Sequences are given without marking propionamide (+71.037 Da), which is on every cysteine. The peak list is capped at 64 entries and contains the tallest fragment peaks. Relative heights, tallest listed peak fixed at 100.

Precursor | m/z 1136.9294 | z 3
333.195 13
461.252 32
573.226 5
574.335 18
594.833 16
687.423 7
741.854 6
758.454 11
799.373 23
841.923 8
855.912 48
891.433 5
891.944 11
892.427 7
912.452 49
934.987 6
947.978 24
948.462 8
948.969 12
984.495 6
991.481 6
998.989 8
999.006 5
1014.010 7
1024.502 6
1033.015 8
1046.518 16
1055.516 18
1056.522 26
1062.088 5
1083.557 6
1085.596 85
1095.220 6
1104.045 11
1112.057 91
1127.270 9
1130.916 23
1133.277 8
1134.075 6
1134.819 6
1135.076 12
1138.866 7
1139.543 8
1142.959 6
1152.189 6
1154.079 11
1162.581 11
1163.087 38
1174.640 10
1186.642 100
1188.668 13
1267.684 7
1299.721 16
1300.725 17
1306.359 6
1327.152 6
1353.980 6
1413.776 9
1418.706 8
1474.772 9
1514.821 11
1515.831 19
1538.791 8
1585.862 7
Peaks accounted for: y_2 at 333.195; y_3 at 461.252; y_4 at 574.335; y_5 at 687.423; y_6 at 758.454; y_9 at 1085.596; y_10 at 1186.642; y_11 at 1299.721; y_12 at 1413.776; y_13 at 1514.821; y_14 at 1585.862; y_19^2 at 1062.088; b_13^2 at 741.854; b_14^2 at 799.373; b_15^2 at 855.912; b_16^2 at 912.452; b_17^2 at 947.978; b_19^2 at 1055.516; b_20^2 at 1112.057; b_21^2 at 1162.581; b_27^2 at 1474.772; b_28^2 at 1538.791; b_13-CH4SO at 1418.706; b_19-H2O^2 at 1046.518; b_21-NH3^2 at 1154.079; p-H2O^3 at 1130.916; y_11 isotope at 1300.725; y_13 isotope at 1515.831
Proposed peptide: ICTLVHTAM[+15.9949]DNPVDLIATNITPTEALLQWK
Assignment confidence: very high
Elemental formula: C151H246N38O47S2
Error: +5.7 ppm
Explained intensity: 68%
Bonds covered: 15 of 29
Source protein: Tenascin-R (TNR, Q92752)
Protein positions: 945-974
Species: Homo sapiens
Residues whose order the peaks leave open: I1-N11, P12-V13, P22-E24, W29-K30

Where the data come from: Sample origin: Homo sapiens. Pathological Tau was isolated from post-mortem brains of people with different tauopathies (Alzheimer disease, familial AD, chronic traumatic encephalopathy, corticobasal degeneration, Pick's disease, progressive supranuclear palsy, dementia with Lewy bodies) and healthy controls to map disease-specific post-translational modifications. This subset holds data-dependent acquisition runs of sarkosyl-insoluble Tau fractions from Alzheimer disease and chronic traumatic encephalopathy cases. Conditions of this sample: material: cerebral cortex; clinical group: chronic traumatic encephalopathy; extract: sarkosyl-insoluble fraction. Enzyme used for proteolysis: trypsin. Data were collected on timsTOF Pro.